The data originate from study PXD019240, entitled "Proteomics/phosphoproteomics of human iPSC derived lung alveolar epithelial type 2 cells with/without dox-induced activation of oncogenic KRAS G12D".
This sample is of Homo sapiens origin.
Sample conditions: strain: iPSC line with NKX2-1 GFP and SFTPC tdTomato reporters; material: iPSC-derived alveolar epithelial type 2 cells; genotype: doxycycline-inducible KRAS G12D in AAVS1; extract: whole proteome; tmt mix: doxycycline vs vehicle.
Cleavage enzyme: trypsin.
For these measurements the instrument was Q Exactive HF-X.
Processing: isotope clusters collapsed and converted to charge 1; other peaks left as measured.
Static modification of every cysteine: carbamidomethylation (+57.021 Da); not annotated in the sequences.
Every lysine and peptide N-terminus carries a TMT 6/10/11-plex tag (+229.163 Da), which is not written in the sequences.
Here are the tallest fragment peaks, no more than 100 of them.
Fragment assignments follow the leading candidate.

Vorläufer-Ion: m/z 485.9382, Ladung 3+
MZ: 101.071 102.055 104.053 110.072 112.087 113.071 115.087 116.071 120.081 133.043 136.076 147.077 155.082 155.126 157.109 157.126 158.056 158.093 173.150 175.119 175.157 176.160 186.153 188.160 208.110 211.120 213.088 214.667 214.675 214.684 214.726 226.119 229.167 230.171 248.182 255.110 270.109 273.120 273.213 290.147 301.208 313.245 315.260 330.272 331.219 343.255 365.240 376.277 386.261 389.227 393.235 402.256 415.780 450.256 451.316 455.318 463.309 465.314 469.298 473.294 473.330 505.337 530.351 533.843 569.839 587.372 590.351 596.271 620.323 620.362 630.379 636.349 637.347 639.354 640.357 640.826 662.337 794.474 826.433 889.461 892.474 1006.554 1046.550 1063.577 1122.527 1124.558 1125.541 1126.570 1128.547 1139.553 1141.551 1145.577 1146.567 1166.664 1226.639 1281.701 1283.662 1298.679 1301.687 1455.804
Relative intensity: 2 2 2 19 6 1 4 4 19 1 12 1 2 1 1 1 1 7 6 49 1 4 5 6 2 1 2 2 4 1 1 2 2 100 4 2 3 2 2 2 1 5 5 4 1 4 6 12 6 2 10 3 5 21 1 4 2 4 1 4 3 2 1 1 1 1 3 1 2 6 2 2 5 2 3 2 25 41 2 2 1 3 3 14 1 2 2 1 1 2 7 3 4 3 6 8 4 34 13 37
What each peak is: 112.087 = Imm-R-NH3; 120.081 = Imm-F; 136.076 = Imm-Y; 157.109 = y1-H2O; 158.093 = y1-NH3; 175.119 = y1; 230.171 = intact tag; 270.109 = int(GPD); 273.120 = y2-NH3; 290.147 = y2; 365.240 = a1; 389.227 = y4-NH3 2+; 393.235 = b1; 450.256 = b2; 620.362 = int(DFK); 630.379 = y3-NH3; 662.337 = b4; 794.474 = y4; 892.474 = y5-NH3; 1006.554 = y6; 1046.550 = y7-NH3; 1063.577 = y7; 1166.664 = b6; 1281.701 = b7; 1455.804 = parent
Leading candidate: YGPDFKDR
Posterior probability: 98%
Other possibilities: nothing close
Mods: only the fixed ones; Formula: C61[13C]8H104N14[15N]2O18; Calculated monoisotopic mass: 1454.7924 Da; Explained intensity: 59%; Backbone bonds with an ion: 5 of 7; Source protein: Periplakin (PPL, O60437); Position in protein: 347-354; Precursor neutral mass: 1454.793 Da